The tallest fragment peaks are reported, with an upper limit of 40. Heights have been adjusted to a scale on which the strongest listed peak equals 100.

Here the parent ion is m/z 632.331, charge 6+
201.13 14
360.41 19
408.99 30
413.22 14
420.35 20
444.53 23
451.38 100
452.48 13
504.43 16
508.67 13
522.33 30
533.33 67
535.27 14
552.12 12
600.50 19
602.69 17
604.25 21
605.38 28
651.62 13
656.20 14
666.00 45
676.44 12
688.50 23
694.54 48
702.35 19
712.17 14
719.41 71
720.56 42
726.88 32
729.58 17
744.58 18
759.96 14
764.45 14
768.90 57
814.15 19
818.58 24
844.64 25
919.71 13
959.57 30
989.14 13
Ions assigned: {"y_1": 451.38, "y_2": 522.33, "y_4": 694.54, "b_1": 420.35, "b_3": 605.38, "b_4": 719.41, "b_4(2+)": 360.41, "b_5(2+)": 408.99, "y_2-18": 504.43, "y_4-18": 676.44, "b_4-17": 702.35, "y_1+i": 452.48, "b_4+i": 720.56}
Ranking:
  [+304.2054]-DANNPAENGDAK[+304.2054]TDQAQK[+304.2054]ADGAGDAK[+304.2054]	good, 90%
PTMs: an iTRAQ 8-plex tag on the N-terminus, an iTRAQ 8-plex tag on K12, an iTRAQ 8-plex tag on K18 and an iTRAQ 8-plex tag on K26 | Bond coverage: 7 of 25 | Stretches of unproven order: A2-N3, A6-A22, G23-D24

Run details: The sample comes from Rattus rattus. Sample conditions: material: INS-1E insulinoma cells; strain: INS-1E. The protease here was trypsin. The measurements used LTQ Orbitrap Velos as the mass spectrometer and CID for fragmentation. Fragment m/z values are accurate only to about 0.5.